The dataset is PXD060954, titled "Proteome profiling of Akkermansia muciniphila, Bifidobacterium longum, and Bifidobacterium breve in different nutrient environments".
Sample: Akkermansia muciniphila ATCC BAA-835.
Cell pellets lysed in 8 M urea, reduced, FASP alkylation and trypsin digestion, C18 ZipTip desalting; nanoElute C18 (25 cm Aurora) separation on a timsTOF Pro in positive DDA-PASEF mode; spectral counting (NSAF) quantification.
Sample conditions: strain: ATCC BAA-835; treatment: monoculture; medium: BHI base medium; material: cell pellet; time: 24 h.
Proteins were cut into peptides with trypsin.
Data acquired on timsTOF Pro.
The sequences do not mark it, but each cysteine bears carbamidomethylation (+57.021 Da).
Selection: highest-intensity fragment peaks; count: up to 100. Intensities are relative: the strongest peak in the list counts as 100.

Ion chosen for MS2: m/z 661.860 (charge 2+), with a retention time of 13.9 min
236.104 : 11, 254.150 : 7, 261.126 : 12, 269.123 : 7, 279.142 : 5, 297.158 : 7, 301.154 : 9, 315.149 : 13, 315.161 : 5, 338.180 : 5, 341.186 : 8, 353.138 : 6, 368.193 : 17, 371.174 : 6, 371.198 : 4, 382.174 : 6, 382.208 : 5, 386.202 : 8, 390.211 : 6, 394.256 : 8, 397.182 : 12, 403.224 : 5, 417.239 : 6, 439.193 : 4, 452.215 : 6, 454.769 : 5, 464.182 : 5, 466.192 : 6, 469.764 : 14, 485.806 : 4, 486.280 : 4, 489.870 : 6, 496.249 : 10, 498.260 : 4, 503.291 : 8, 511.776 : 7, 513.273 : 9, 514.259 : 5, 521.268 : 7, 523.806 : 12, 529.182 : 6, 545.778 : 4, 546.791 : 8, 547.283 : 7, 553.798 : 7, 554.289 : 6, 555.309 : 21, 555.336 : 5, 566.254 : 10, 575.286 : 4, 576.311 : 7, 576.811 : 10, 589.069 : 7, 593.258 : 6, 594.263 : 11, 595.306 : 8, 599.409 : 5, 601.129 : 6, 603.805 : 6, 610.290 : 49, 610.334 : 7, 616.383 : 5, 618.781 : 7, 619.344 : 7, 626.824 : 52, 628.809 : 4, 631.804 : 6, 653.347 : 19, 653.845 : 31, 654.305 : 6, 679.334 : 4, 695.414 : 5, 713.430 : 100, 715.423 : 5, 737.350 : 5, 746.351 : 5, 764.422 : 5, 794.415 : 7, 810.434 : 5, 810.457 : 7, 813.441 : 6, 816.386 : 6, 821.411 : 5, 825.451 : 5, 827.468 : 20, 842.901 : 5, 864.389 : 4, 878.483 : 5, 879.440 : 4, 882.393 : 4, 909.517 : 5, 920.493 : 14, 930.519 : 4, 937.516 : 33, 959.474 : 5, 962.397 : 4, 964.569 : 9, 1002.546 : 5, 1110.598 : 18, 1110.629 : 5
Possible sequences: unassigned
Observed mass: 1321.705 Da